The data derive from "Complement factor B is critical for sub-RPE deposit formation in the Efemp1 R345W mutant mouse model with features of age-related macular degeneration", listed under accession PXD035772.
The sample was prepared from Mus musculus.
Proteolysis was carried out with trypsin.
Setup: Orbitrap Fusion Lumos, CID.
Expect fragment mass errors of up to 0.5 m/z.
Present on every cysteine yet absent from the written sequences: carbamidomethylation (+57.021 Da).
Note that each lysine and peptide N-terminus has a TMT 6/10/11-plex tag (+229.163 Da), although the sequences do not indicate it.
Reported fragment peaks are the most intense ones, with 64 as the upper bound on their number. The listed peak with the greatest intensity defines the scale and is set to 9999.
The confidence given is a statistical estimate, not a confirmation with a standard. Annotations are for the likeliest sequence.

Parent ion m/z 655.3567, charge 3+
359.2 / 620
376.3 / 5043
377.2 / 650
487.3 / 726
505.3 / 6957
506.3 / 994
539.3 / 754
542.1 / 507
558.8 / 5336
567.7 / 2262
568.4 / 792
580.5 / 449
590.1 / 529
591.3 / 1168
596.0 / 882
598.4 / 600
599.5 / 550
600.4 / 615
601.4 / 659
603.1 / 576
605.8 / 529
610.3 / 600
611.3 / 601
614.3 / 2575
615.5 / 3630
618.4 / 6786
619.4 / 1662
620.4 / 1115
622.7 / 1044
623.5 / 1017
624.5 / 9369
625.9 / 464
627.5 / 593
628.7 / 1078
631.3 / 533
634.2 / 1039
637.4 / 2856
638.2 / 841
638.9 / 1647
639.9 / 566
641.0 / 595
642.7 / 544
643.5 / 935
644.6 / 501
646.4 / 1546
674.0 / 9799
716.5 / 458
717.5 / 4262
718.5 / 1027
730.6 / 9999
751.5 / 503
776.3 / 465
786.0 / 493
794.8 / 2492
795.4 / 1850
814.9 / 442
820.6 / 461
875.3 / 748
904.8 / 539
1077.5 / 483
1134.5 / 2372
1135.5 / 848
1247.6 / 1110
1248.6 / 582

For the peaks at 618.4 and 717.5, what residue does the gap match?
The residue matching the gap of 99.1 is valine (V), residue mass 99.1.

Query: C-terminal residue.
It is lysine (K).

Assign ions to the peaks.
y1 +K 376.3 | y2 +E 505.3 | y3 +I 618.4 | y4 +V 717.5 | b5 776.3 | b6 +V 875.3 | b8 +DS 1077.5 | b8²⁺ 539.3 | b9 +G 1134.5 | b9²⁺ 567.7 | b10 +I 1247.6 | b10²⁺ 624.5 | b11²⁺ +V 674.0 | b12²⁺ +I 730.6 | b13²⁺ +E 794.8 | y3-H2O 600.4 | y3-NH3 601.4 | b9-H2O²⁺ 558.8 | b10-H2O²⁺ 615.5 | y1 13C 377.2 | y2 13C 506.3 | y3 13C 619.4 | y4 13C 718.5 | b9 13C 1135.5 | b10 13C 1248.6

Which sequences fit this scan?
SQDSEVDSGIVIEK [99%]